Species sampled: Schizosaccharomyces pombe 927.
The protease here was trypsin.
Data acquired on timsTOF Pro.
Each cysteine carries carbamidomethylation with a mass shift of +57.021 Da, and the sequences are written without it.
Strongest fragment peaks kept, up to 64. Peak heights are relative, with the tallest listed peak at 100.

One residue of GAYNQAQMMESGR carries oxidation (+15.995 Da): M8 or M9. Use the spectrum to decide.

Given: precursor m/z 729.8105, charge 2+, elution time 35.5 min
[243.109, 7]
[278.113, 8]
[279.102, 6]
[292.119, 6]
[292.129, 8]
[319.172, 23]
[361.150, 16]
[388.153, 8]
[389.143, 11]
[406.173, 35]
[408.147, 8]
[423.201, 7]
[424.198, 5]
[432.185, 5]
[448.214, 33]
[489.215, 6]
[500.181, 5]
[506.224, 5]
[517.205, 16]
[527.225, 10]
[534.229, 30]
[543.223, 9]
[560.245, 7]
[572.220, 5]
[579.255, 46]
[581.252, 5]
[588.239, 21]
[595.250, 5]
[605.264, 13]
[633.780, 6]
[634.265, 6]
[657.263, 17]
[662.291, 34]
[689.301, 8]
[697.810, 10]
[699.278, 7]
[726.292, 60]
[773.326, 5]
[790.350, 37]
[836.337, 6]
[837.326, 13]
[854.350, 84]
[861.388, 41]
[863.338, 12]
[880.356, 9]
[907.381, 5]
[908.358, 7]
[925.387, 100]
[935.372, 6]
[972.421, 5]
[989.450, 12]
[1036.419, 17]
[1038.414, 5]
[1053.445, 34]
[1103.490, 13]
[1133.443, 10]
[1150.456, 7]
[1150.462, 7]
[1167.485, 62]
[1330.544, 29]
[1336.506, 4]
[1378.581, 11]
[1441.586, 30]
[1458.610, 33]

The observation of y5 at 579.255 and b8 at 880.356 is consistent with M8 and inconsistent with M9. Site assignment: M8 (GAYNQAQM[Oxidation]MESGR).

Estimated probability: 95%
Peak identities: {"y3": 319.172, "y4": 448.214, "y5": 579.255, "y6": 726.292, "y7": 854.350, "y8": 925.387, "y9": 1053.445, "y9(2+)": 527.225, "y10": 1167.485, "y11": 1330.544, "b3": 292.129, "b4": 406.173, "b5": 534.229, "b6": 605.264, "b8": 880.356, "y6-CH4SO": 662.291, "y7-CH4SO": 790.350, "y7-H2O": 836.337, "y7-NH3": 837.326, "y8-CH4SO": 861.388, "y8-H2O": 907.381, "y8-NH3": 908.358, "y9-CH4SO": 989.450, "y9-NH3": 1036.419, "y10-CH4SO": 1103.490, "y10-NH3": 1150.462, "y11-NH3(2+)": 657.263, "b4-NH3": 389.143, "b5-NH3": 517.205, "b6-NH3": 588.239, "b8-NH3": 863.338, "precursor-CH4SO(2+)": 697.810, "precursor": 1458.610, "internal NQ": 243.109, "internal YN": 278.113}